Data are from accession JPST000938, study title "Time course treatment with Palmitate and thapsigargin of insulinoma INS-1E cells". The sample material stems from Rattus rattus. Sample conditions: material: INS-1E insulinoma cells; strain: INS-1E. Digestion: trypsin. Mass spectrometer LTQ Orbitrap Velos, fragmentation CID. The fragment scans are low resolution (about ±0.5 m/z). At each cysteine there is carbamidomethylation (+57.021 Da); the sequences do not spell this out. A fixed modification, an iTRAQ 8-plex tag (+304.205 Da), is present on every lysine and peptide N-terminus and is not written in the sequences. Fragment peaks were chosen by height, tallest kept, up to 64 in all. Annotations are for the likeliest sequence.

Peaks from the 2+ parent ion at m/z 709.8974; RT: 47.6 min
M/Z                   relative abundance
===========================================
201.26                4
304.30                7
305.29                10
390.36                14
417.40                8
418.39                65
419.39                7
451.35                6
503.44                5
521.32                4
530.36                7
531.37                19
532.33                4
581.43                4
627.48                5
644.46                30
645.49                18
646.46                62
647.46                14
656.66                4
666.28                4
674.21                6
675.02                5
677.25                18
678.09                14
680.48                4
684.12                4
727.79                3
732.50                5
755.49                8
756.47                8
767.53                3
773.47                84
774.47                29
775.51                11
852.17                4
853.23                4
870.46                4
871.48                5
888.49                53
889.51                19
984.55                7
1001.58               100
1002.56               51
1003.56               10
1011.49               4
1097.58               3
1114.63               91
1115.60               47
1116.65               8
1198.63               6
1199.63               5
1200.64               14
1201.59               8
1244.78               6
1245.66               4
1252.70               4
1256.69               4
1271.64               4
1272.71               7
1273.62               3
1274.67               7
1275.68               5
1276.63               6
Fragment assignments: y4 = 530.36, y5 +N = 644.46, y6 +E = 773.47, y7 +D = 888.49, y8 +I = 1001.58, b1 +I = 418.39, b2 +I = 531.37, b3 +D = 646.46, b4 +E = 775.51, b8 = 1244.78, y6-H2O = 755.49, y7-H2O = 870.46, y8-NH3 = 984.55, a1 = 390.36, a2 = 503.44, b1 isotope = 419.39, b2 isotope = 532.33, b3 isotope = 647.46, y6 isotope = 774.47, y8 isotope = 1002.56, b8 isotope = 1245.66
Shortlist:
* IIDENNLQR - confident
Monoisotopic mass: 1417.7832 Da; Share of listed intensity explained: 59%; Bonds covered: 6 of 8; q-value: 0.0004; Observed mass: 1417.780 Da; Residues whose order the peaks leave open: N6-Q8